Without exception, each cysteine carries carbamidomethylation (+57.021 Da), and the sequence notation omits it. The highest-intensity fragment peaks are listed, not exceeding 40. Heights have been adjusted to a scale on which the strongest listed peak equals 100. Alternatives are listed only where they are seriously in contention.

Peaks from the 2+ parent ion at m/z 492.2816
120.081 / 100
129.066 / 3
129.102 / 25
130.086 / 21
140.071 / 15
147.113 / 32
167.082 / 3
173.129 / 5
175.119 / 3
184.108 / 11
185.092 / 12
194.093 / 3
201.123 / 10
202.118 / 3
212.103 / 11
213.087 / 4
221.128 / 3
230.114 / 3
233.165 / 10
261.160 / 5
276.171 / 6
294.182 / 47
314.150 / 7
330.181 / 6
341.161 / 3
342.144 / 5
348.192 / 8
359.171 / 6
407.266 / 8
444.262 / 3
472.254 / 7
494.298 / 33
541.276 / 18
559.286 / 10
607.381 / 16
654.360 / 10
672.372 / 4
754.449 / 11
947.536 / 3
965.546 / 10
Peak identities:
120.081  immonium F
129.102  y(1)-H2O
130.086  y(1)-NH3
147.113  y(1)
173.129  internal-LS-CO
201.123  internal-LS
202.118  a(2)
212.103  b(2)-H2O
213.087  b(2)-NH3
230.114  b(2)
233.165  internal-FL-CO
261.160  internal-FL
276.171  y(2)-H2O
294.182  y(2)
330.181  internal-FLS-H2O
348.192  internal-FLS
359.171  b(3)-H2O
407.266  y(3)
472.254  b(4)-H2O
494.298  y(4)
559.286  b(5)-H2O
607.381  y(5)
672.372  b(6)-H2O
754.449  y(6)
ID: QTFLSLFK (confidence 99%)
Chemical formula: C48H74N10O12
Error: -0.1 ppm
Observed mass: 982.549 Da
Stretches of unproven order: Q1-T2

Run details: The study's record names Spodoptera frugiperda and Trichoplusia ni. Sample conditions: strain: Sf21; material: cells; extract: tryptic peptides, high pH reversed-phase prefractionated; method: MaxQuant Andromeda peak list, HCD FTMS. The sample was digested using trypsin. The peak lists were processed by MaxQuant, which moves fragments of known charge to their 1+ m/z.